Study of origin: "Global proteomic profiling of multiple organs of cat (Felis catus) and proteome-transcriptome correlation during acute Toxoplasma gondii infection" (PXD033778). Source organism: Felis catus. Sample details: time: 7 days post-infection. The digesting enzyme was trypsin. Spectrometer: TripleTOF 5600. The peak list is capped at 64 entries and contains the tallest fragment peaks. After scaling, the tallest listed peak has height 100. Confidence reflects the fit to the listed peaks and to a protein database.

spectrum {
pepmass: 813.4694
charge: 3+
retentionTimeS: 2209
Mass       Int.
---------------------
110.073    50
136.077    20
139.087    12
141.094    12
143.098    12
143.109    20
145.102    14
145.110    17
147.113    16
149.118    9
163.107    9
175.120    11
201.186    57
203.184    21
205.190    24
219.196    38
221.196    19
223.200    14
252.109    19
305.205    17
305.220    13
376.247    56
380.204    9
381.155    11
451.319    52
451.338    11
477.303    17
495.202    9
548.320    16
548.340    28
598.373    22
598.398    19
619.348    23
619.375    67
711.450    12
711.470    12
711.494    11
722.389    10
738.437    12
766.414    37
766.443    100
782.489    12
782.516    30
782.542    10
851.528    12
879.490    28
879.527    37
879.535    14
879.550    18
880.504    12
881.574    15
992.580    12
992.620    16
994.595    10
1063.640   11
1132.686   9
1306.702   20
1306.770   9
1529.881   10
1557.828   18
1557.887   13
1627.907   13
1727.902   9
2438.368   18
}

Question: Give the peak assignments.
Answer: Imm-H = 110.07 | int HN = 252.11 | b1 = 376.25 | int NEH = 381.16 | y1 = 451.32 | b2 = 477.30 | b3 = 548.34 | y2 = 598.40 | b4 = 619.38 | y3 = 711.47 | b11^2 = 722.39 | b5 = 766.44 | y4 = 782.52 | a6 = 851.53 | b6 = 879.53 | y5 = 881.57 | b7 = 992.62 | b8 = 1063.64 | y7 = 1132.69 | b12 = 1557.83

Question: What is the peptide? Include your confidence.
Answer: [iTRAQ8plex]-ATAAFILANEHNVALFK[iTRAQ8plex]
Probability: 99%

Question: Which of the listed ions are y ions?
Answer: y1, y2, y3, y4, y5 and y7.

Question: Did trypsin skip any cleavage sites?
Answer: No missed cleavages.

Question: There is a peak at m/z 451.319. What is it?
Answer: m/z 451.319 is assigned as y1, that is, the last residue (K), charge 1+.